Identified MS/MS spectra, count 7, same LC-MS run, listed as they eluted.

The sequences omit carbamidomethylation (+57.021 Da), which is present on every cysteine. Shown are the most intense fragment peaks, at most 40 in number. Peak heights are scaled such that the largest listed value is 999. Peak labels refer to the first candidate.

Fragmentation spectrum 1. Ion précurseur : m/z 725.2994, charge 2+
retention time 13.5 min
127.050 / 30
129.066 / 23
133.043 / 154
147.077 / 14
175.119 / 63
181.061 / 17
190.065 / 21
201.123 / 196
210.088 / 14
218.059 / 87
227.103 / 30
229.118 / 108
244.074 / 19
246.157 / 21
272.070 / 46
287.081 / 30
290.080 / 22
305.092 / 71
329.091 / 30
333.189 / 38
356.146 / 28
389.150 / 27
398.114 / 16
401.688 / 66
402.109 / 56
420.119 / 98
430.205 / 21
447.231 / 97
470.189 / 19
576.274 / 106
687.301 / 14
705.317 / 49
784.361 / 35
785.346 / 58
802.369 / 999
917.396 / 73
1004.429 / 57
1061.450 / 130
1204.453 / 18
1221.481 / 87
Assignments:
133.043	Imm-C(cam)
175.119	y1+
190.065	internal CG-CO
201.123	a2+
218.059	internal CG
227.103	internal PE
229.118	b2+
246.157	y2+
272.070	internal EC-H2O
287.081	internal CGS-H2O
290.080	internal EC
305.092	internal CGS
333.189	y3+
356.146	internal PEE
389.150	b3+
401.688	y7++
420.119	internal CGSD
430.205	y4-NH3+
447.231	y4+
470.189	internal PEEN
576.274	y5+
687.301	y6-H2O+
705.317	y6+
784.361	y7-H2O+
785.346	y7-NH3+
802.369	y7+
917.396	y8+
1004.429	y9+
1061.450	y10+
1204.453	b11+
1221.481	y11+
Match: VECGSDPEENSAR
ID confidence: 99%

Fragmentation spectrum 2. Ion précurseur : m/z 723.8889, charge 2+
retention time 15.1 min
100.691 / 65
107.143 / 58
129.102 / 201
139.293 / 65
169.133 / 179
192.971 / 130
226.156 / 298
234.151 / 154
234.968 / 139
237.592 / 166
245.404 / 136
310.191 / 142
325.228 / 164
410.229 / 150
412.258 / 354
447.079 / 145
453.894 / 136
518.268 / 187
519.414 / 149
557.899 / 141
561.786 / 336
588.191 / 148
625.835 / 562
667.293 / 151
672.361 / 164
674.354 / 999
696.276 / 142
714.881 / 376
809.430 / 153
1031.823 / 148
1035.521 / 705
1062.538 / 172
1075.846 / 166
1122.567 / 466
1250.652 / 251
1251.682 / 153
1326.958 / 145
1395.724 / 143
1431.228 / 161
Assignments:
169.133	a2+
226.156	internal PK
325.228	b3+
412.258	b4+
518.268	y9++
561.786	y10++
625.835	y11++
672.361	y6+
674.354	y12++
714.881	p-H2O++
809.430	y7+
1035.521	y9+
1062.538	b10+
1122.567	y10+
1250.652	y11+
Match: VPKSPEHSAEPIR
ID confidence: 99%

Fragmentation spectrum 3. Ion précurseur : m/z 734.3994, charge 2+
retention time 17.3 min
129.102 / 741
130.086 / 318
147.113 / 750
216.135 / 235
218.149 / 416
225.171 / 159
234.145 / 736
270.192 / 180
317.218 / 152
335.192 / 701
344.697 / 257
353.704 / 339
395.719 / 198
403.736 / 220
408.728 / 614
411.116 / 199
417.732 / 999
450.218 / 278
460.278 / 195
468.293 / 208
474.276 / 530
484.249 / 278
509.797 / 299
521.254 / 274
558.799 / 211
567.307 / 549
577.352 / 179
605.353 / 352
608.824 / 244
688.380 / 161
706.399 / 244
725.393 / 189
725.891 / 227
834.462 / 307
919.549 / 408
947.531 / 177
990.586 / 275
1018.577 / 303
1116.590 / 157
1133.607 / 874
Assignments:
129.102	y1-H2O+
130.086	y1-NH3+
147.113	y1+
216.135	y2-H2O+
234.145	y2+
270.192	b2+
335.192	y3+
344.697	b6-H2O++
353.704	b6++
408.728	b7-H2O++
417.732	b7++
450.218	y4+
468.293	b4+
474.276	b8++
509.797	b9++
521.254	y5+
558.799	b10-NH3++
567.307	b10++
605.353	b5+
608.824	b11-H2O++
706.399	b6+
725.393	p-H2O++
725.891	p-NH3++
834.462	b7+
990.586	a9+
1018.577	b9+
1116.590	b10-NH3+
1133.607	b10+
Match: RLPTHTQLADTSK
ID confidence: 99%

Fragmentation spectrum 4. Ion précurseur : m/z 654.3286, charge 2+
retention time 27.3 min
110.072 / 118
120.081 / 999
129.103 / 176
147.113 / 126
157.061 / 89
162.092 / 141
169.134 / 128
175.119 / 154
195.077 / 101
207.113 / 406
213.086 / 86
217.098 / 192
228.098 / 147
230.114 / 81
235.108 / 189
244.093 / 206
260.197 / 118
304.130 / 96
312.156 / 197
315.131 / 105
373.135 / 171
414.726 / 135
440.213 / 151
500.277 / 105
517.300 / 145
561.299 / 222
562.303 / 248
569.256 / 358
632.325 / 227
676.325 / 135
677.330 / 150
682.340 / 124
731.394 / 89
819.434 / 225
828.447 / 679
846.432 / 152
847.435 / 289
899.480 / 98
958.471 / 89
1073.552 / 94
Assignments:
120.081	Imm-F
129.103	y1-H2O+
147.113	y1+
207.113	a2+
217.098	b2-H2O+
235.108	b2+
244.093	internal DQ
260.197	y2+
304.130	b3-H2O+
312.156	internal PVD
373.135	internal DQE
414.726	y7++
440.213	internal PVDQ
500.277	y4-NH3+
517.300	y4+
569.256	internal PVDQE
632.325	y5+
676.325	b7+
682.340	internal PVDQEI
731.394	y6+
828.447	y7+
899.480	y8+
1073.552	y10+
Match: FSSSAPVDQEIK
ID confidence: 99%

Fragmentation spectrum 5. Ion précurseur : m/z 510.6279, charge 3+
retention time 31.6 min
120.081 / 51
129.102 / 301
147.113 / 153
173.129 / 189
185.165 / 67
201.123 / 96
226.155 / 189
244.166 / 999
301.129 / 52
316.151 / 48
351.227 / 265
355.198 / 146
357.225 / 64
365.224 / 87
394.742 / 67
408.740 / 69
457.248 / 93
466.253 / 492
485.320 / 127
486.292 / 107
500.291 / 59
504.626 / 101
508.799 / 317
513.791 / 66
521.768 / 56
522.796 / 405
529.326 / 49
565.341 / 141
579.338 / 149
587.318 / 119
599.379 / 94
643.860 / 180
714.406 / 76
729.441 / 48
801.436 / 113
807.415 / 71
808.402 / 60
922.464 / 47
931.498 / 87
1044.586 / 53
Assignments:
120.081	Imm-F
129.102	y1-H2O+
147.113	y1+
173.129	a2+
201.123	b2+
226.155	y2-H2O+
244.166	y2+
316.151	internal SDI
355.198	y3-H2O+
357.225	b3+
365.224	b6++
408.740	b7++
457.248	b8-H2O++
466.253	b8++
485.320	b4+
486.292	y4+
504.626	p-H2O+++
513.791	b9-H2O++
522.796	b9++
529.326	internal RKPF
565.341	b5-NH3+
579.338	b10++
599.379	y5+
643.860	b11++
714.406	y6+
729.441	b6+
801.436	y7+
931.498	b8+
1044.586	b9+
Match: SLRKPFSDIIEPK
ID confidence: 99%

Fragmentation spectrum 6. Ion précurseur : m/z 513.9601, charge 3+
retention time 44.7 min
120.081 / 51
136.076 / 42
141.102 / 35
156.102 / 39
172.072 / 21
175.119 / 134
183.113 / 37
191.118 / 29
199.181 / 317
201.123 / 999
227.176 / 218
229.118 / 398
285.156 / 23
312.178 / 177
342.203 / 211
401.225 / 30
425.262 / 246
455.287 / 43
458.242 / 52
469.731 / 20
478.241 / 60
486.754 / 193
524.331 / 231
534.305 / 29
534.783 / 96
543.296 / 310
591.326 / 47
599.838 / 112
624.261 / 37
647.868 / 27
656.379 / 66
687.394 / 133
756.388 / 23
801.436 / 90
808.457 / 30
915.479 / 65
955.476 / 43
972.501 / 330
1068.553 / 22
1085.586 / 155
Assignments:
136.076	Imm-Y
172.072	internal GN
175.119	y1+
199.181	internal IL-CO
201.123	a2+
227.176	internal IL
229.118	b2+
285.156	internal LGN
312.178	y2+
342.203	b3+
401.225	y6++
425.262	y3+
455.287	b4+
458.242	y7++
478.241	y8-NH3++
486.754	y8++
524.331	y4+
534.783	y9-NH3++
543.296	y9++
591.326	y10-NH3++
599.838	y10++
647.868	y11-NH3++
656.379	y11++
687.394	y5+
801.436	y6+
915.479	y7+
955.476	y8-NH3+
972.501	y8+
1068.553	y9-NH3+
1085.586	y9+
Match: DILLLGNNYVIHR
ID confidence: 99%

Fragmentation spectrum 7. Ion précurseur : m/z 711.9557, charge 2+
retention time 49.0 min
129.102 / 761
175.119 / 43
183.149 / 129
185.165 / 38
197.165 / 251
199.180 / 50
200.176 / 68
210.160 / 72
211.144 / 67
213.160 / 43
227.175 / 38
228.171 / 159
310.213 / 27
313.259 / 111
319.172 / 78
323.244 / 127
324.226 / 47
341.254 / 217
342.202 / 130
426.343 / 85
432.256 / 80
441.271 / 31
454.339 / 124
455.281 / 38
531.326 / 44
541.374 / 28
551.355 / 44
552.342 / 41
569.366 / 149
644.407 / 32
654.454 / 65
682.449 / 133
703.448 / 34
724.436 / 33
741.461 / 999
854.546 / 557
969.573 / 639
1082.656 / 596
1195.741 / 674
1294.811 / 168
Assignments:
175.119	y1+
185.165	internal VI-CO
199.180	internal IL-CO
200.176	a2+
210.160	b2-H2O+
211.144	b2-NH3+
213.160	internal VI
227.175	internal IL
228.171	b2+
310.213	internal PLV
313.259	a3+
319.172	y3+
323.244	b3-H2O+
324.226	b3-NH3+
341.254	b3+
342.202	internal ILD
426.343	a4+
432.256	y4+
441.271	internal VILD
454.339	b4+
531.326	y5+
541.374	a5+
551.355	b5-H2O+
552.342	b5-NH3+
569.366	b5+
644.407	y6+
654.454	a6+
682.449	b6+
703.448	p-NH3++
724.436	y7-NH3+
741.461	y7+
854.546	y8+
969.573	y9+
1082.656	y10+
1195.741	y11+
1294.811	y12+
Match: KVILDLPLVIGSR
ID confidence: 99%

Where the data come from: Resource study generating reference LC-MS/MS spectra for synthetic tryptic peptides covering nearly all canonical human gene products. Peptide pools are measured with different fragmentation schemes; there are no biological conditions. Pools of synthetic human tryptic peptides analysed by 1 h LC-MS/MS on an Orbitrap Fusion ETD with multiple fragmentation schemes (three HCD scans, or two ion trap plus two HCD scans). Conditions of this sample: run type: standard. Fragmentation used: HCD. Sample: chemically synthesised peptides.